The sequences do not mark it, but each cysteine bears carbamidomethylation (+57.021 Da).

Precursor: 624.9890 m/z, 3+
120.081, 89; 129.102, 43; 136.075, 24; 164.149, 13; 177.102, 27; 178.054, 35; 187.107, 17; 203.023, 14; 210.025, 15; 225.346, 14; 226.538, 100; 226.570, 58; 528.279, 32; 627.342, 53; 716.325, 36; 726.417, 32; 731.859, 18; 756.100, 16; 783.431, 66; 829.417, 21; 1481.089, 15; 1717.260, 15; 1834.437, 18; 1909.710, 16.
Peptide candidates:
1. RIEEVVGFNLSYMSTK (good, 90%)
Molecular formula: C83H133N21O26S | Theoretical neutral mass: 1871.9451 Da | Mass error: +0.0 ppm | Cleavages seen: 6 of 15 | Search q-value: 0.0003 | Stretches of unproven order: R1-E4, F8-N9, S11-K16
Assigned peaks:
120.081, 89 "immonium F"; 129.102, 43 "y1-H2O+"; 136.075, 24 "immonium Y"; 164.149, 13 "?"; 177.102, 27 "?"; 178.054, 35 "?"; 187.107, 17 "?"; 203.023, 14 "?"; 210.025, 15 "?"; 225.346, 14 "?"; 226.538, 100 "?"; 226.570, 58 "?"; 528.279, 32 "b4+"; 627.342, 53 "b5+"; 716.325, 36 "y6+"; 726.417, 32 "b6+"; 731.859, 18 "?"; 756.100, 16 "?"; 783.431, 66 "b7+"; 829.417, 21 "y7+"; 1481.089, 15 "?"; 1717.260, 15 "?"; 1834.437, 18 "?"; 1909.710, 16 "?".

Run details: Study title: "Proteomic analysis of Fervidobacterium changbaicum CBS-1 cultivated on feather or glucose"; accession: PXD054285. Species: Fervidobacterium changbaicum. Conditions of this sample: strain: CBS-1; genome: CP026721. The protease used was trypsin. MS/MS acquired on Orbitrap Exploris 480.